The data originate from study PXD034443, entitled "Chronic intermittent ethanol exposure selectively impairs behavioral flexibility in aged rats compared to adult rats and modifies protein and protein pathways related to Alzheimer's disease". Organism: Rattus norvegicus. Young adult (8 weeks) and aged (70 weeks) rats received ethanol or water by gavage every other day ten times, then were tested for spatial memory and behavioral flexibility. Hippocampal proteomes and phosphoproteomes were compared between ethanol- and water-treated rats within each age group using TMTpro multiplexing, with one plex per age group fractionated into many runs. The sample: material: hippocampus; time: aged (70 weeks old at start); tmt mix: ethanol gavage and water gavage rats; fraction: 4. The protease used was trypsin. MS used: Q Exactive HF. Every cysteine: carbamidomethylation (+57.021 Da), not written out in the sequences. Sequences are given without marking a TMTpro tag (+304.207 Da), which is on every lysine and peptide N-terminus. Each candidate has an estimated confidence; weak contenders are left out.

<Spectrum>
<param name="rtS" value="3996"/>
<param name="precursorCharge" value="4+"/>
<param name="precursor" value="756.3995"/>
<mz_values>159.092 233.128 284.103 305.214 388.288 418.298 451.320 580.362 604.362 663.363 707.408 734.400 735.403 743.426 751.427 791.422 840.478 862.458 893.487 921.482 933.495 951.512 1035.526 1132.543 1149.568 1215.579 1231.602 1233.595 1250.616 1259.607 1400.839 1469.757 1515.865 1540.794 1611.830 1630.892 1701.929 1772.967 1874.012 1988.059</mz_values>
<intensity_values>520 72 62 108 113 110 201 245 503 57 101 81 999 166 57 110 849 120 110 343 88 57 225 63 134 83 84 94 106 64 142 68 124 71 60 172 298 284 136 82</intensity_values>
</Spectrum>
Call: LGEMWNNTAADDKQPYEK
Est. probability: 0.99
Mods: only the fixed ones
Chemical formula: C115[13C]21H211N27[15N]6O41S
Monoisotopic mass: 3021.5688 Da
Mass error: +0.0 ppm
Share of listed intensity explained: 87%
Cleavages seen: 15 of 17
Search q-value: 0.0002
Precursor neutral mass: 3021.569 Da
Interpreted peaks: 735.40: b4+ | 840.48: y4+ | 159.09: immonium W | 604.36: b3+ | 921.48: b5+ | 1701.93: y9+ | 1772.97: y10+ | 580.36: y2+ | 1035.53: b6+ | 451.32: y1+ | 1630.89: y8+ | 743.43: y3+ | 1400.84: y6+ | 1874.01: y11+ | 1149.57: b7+ | 1515.87: y7+ | 893.49: a5+ | 791.42: int DDKQ | 418.30: b1+ | 305.21: tag ion | 1250.62: b8+ | 707.41: a4+ | 1233.60: b8-NH3+ | 1988.06: y12+ | 734.40: int ADDK | 1132.54: b7-NH3+ | 663.36: y12+++ | 951.51: y5-NH3+